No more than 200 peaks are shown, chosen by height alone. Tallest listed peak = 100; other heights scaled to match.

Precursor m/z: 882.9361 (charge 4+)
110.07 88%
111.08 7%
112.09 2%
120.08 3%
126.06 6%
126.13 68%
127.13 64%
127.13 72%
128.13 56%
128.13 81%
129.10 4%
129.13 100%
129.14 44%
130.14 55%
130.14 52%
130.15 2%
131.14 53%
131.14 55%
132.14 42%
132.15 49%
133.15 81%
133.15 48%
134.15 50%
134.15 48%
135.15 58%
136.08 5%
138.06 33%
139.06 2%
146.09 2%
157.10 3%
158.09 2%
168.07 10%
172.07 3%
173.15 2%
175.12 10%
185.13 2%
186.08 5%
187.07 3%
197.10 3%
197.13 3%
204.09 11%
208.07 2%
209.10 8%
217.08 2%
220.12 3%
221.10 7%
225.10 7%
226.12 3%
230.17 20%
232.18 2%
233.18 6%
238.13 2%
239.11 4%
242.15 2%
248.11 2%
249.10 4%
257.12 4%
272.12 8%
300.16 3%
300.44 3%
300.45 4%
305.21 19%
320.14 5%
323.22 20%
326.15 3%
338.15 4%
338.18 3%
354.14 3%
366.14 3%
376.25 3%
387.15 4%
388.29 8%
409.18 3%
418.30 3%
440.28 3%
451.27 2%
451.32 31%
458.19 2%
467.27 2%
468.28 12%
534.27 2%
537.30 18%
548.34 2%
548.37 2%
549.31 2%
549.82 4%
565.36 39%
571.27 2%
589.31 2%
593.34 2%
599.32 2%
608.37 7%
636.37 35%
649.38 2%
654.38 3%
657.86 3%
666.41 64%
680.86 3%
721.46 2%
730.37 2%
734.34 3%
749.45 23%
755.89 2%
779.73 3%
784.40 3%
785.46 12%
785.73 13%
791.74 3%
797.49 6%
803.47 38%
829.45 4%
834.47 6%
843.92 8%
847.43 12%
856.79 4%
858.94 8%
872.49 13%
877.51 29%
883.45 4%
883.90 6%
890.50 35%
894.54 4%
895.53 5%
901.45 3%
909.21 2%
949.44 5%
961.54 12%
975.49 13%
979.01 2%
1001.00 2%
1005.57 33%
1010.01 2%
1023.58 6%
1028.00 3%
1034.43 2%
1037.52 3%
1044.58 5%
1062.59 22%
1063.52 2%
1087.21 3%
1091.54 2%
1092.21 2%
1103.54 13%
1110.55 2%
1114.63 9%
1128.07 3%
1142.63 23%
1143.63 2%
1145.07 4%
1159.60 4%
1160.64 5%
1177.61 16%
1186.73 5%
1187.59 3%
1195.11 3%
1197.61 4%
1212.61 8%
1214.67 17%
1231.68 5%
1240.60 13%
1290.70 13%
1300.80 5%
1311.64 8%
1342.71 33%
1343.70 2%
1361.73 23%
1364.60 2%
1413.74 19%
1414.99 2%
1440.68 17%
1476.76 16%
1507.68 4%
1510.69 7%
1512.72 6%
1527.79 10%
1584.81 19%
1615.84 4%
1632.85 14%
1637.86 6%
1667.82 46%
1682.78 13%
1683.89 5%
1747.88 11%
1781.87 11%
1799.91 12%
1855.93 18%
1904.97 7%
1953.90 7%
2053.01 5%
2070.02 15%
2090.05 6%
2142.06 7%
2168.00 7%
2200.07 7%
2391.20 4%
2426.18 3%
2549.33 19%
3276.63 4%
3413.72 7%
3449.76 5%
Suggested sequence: (tmtpro)-YS(ph)VLQQHAEANGVDGVDALDTASHTNK(tmtpro)
How sure: 99%
Next best: none
Modifications: a TMTpro tag on the N-terminus, phosphorylation on S2 and a TMTpro tag on K27 | Chemical formula: C135[13C]14H237N38[15N]4O54P | Monoisotopic mass: 3527.7179 Da | Cleavages seen: 23 of 26 | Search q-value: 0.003 | Protein match: Sortilin (SORT1, Q99523) | Position in protein: 792-818 | Taxon: Homo sapiens | Residues whose order the peaks leave open: S2-V3, A10-G12
Interpreted peaks: y1 = 451.32, y2 = 565.36, y3 = 666.41, y4 = 803.47, y5 = 890.50, y6 = 961.54, y7 = 1062.59, y8 = 1177.61, y8++ = 589.31, y9 = 1290.70, y10 = 1361.73, y11 = 1476.76, y13 = 1632.85, y14 = 1747.88, y20++ = 1145.07, y21 = 2426.18, b1 = 468.28, b3 = 734.34, b4 = 847.43, b5 = 975.49, b6 = 1103.54, b7 = 1240.60, b8 = 1311.64, b9 = 1440.68, b12 = 1682.78, b13 = 1781.87, b15 = 1953.90, b17 = 2168.00, y2-NH3 = 548.34, y3-NH3 = 649.38, y4-H2O = 785.46, y5-H2O = 872.49, y7-H2O = 1044.58, y8-H2O = 1159.60, y11-NH3++ = 730.37, y13-NH3 = 1615.84, y17-NH3++ = 1001.00, y19-H2O = 2200.07, b2-H3PO4 = 537.30, b3-H3PO4 = 636.37, b4-H3PO4 = 749.45, b5-H3PO4 = 877.51, b6-H3PO4 = 1005.57, b7-H3PO4 = 1142.63, b9-H3PO4 = 1342.71, b10-H3PO4 = 1413.74, b11-H3PO4 = 1527.79, b12-H3PO4 = 1584.81, b13-H3PO4 = 1683.89, b15-H3PO4 = 1855.93, b17-H3PO4 = 2070.02, a1 = 440.28, a7 = 1212.61, GV-CO internal = 129.10, GV internal = 157.10, NG internal = 172.07, AL internal = 185.13, DA internal = 187.07, SH-CO internal = 197.10, HA internal = 209.10, DT internal = 217.08, HT-H2O internal = 221.10, SH internal = 225.10, HT internal = 239.11, LQ internal = 242.15, QQ internal = 257.12, AEA internal = 272.12, DAL internal = 300.16, HAE-H2O internal = 320.14, SHT internal = 326.15, HAE internal = 338.15, DGVD internal = 387.15, HAEA internal = 409.18, imm(H) = 110.07, imm(Y) = 136.08, tag ion = 305.21, reporter = 126.13, reporter = 127.13, reporter = 127.13, reporter = 128.13, reporter = 128.13, reporter = 129.13, reporter = 129.14, reporter = 130.14, reporter = 130.14, reporter = 130.15, reporter = 131.14, reporter = 131.14, reporter = 132.14, reporter = 132.15, reporter = 133.15, reporter = 133.15, reporter = 134.15, reporter = 134.15, reporter = 135.15, imm(H) M+1 = 111.08, b7-H3PO4 M+1 = 1143.63, b9-H3PO4 M+1 = 1343.70

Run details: Sample origin: Homo sapiens. Recorded for this sample: material: left ventricular myocardium. enzyme=trypsin. Instrument | Q Exactive HF-X. Fragment peaks have been charge-reduced to 1+ wherever their charge could be determined.